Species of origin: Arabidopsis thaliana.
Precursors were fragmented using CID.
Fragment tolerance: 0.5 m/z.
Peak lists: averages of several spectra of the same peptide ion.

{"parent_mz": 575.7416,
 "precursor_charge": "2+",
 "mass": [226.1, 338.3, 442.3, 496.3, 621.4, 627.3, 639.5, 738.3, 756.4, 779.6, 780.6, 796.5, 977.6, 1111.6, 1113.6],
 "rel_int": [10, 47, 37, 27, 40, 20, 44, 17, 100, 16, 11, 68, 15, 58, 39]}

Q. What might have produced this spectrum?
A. E(-18.01)NESANEGYR (confidence 99%)

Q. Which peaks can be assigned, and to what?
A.
226.1  b2
338.3  y2
442.3  b4
496.3  b5-NH3
627.3  b6
738.3  b7-H2O
756.4  b7
779.6  y7-NH3
796.5  y7

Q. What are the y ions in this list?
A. y2 and y7.